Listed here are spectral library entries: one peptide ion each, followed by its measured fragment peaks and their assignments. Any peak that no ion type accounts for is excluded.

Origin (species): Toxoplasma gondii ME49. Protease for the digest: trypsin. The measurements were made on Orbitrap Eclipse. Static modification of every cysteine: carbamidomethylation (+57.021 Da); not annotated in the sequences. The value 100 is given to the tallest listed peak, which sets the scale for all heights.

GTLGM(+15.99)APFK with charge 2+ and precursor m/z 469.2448
84.080 13 K-NH3 immonium
86.096 100 L/I immonium
120.080 22 F immonium
129.102 29 y1-H2O
130.086 10 y1-NH3
131.081 27 a2
141.102 11 int(AP-CO)
143.117 39 int(LG-CO)
147.113 26 y1
159.077 16 b2
169.097 8 int(AP)
171.112 10 int(LG)
254.149 10 b3-H2O
390.210 11 y7²⁺
391.234 56 y3
462.271 23 y4
602.329 50 y6-CH4SO
666.328 65 y6
715.409 22 y7-CH4SO
779.411 30 y7
Chance of being right: 99%

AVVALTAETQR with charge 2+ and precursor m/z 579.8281
84.044 2 E-H2O immonium
86.096 7 L/I immonium
101.071 2 Q immonium
143.118 35 a2
157.134 2 int(AL-CO)
171.113 56 b2
175.119 9 y1
185.129 3 int(AL)
197.128 2 int(LT-H2O)
199.145 2 int(VV)
215.139 4 int(LT)
270.181 36 b3
284.198 6 int(VAL)
303.178 2 y2
313.224 4 a4
341.219 22 b4
357.215 2 int(ALTA)
385.246 2 int(VALT)
387.199 2 y3-NH3
400.718 3 y7-H2O²⁺
404.225 9 y3
409.723 3 y7²⁺
426.306 2 a5
436.235 4 y8-H2O²⁺
454.303 4 b5
485.769 4 y9-H2O²⁺
533.268 17 y4
604.306 40 y5
687.342 5 y6-H2O
688.333 2 y6-NH3
705.353 100 y6
818.435 75 y7
871.463 6 y8-H2O
889.472 90 y8
970.527 4 y9-H2O
988.540 47 y9
Chance of being right: 99%

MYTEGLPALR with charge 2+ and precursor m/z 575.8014
84.044 3 E-H2O immonium
86.096 13 L/I immonium
104.053 10 M immonium
136.075 19 Y immonium
175.119 13 y1
203.102 3 int(TE-CO)
231.098 5 int(TE)
265.119 3 int(YT)
267.116 63 a2
288.120 6 int(TEG)
295.112 15 b2
378.149 4 b3-H2O
396.160 6 b3
419.744 4 y8-H2O²⁺
439.268 8 y4-NH3
456.294 42 y4
501.275 5 y9-H2O²⁺
566.798 5 parent-H2O²⁺
569.379 6 y5
626.400 52 y6
737.428 3 y7-H2O
755.442 37 y7
838.473 3 y8-H2O
856.490 100 y8
1001.537 5 y9-H2O
1019.552 18 y9
Chance of being right: 99%

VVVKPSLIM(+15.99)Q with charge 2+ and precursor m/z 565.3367
84.044 12 Q-NH3 immonium
84.081 11 K-NH3 immonium
86.096 59 L/I immonium
101.071 8 Q immonium
130.050 29 y1-NH3
147.076 58 y1
171.149 91 a2
199.144 85 b2
199.181 46 int(LI-CO)
201.123 6 int(SL)
227.176 10 int(LI)
228.171 26 int(VK)
230.114 34 y2-CH4SO
261.127 16 int(IM(+15.99))
294.112 100 y2
298.178 18 int(PSL)
298.212 9 b3
407.196 9 y3
411.261 32 int(PSLI)
533.338 22 parent-CH4SO²⁺
558.296 17 int(PSLIM(+15.99))
640.368 24 y6-CH4SO
704.368 43 y6
723.479 68 b7
808.566 9 a8
815.427 13 y7-NH3
832.464 19 y7
836.562 74 b8
867.530 26 y8-CH4SO
931.529 73 y8
983.597 13 b9
1030.597 8 y9
Chance of being right: 99%

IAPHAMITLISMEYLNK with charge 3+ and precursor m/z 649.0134
110.071 5 H immonium
129.102 13 y1-H2O
136.075 12 Y immonium
147.112 9 y1
157.133 5 a2
183.112 5 int(IS-H2O)
185.128 7 b2
187.144 6 int(IT-CO)
191.085 12 int(SM-CO)
201.123 6 int(IS)
215.139 5 int(IT)
219.080 12 int(SM)
235.119 15 int(PH)
244.130 7 y2-NH3
261.090 7 int(ME)
261.156 38 y2
293.114 7 int(EY)
306.157 8 int(APH)
348.123 20 int(SME)
374.241 18 y3
409.223 13 b8-H2O²⁺
418.228 6 b8²⁺
419.240 7 b4
424.155 8 int(MEY)
437.199 9 int(PHAM)
465.768 4 b9-H2O²⁺
474.773 5 b9²⁺
490.277 12 b5
511.187 16 int(SMEY)
537.305 28 y4
550.280 15 int(PHAMI)
593.325 5 a6
621.319 26 b6
651.325 10 int(PHAMIT)
666.347 29 y5
734.404 18 b7
797.388 33 y6
817.442 57 b8-H2O
835.451 47 b8
884.420 100 y7
930.524 33 b9-H2O
948.536 37 b9
997.504 30 y8
1061.612 6 b10
1130.642 5 b11-H2O
Chance of being right: 99%